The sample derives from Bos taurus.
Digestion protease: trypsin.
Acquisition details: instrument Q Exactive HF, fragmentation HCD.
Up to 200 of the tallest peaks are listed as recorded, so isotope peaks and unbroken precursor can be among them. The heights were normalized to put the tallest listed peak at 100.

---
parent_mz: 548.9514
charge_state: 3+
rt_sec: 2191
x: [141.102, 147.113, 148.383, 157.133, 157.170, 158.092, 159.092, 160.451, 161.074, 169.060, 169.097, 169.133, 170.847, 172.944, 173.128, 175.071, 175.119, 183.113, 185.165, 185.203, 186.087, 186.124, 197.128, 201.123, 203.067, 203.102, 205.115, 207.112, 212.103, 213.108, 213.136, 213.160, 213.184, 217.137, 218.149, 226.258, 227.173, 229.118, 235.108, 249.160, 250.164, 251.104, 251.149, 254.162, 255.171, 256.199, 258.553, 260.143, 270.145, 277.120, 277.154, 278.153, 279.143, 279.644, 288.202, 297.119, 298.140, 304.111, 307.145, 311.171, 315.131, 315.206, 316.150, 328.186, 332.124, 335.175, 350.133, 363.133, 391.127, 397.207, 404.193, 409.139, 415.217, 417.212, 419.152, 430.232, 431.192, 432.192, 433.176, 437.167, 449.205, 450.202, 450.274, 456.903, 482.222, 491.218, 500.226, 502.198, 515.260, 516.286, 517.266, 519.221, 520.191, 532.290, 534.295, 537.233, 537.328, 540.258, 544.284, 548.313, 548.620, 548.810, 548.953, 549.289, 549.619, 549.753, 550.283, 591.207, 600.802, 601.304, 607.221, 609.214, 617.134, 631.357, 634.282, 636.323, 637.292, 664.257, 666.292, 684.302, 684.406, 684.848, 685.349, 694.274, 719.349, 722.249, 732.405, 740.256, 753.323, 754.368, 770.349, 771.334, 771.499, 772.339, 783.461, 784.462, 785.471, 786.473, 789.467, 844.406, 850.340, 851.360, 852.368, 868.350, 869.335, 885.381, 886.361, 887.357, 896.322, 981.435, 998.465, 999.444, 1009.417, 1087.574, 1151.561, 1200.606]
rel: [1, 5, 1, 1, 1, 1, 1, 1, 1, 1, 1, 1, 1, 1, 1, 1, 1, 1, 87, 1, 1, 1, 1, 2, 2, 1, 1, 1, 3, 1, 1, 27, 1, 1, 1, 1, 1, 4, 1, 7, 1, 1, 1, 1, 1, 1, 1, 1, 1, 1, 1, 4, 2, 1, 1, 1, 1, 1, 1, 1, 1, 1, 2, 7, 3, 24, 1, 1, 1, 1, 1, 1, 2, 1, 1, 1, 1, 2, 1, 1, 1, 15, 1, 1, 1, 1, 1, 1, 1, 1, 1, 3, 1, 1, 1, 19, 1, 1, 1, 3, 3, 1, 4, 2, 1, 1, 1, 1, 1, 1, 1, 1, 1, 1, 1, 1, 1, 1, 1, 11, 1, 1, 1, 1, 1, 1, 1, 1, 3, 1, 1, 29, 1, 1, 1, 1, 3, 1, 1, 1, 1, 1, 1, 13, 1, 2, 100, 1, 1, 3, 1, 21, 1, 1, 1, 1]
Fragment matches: 147.113 y1; 218.149 y2; 532.290 y4; 631.357 y5; 732.405 y6; 1200.606 y10; 600.802 y10 2+; 636.323 y11 2+; 684.848 y12 2+; 456.903 y12 3+; 277.154 b2; 201.123 y2-NH3; 515.260 y4-NH3; 249.160 a2; 548.953 precursor 3+; 159.092 imm(W); 250.164 a2 M+1; 549.289 precursor 3+ M+1; 549.619 precursor 3+ M+2; 601.304 y10 2+ M+1; 685.349 y12 2+ M+1
Leading candidate: YIPATTEHTVQWAK
How sure: 60%
Next best: something unlisted (40%)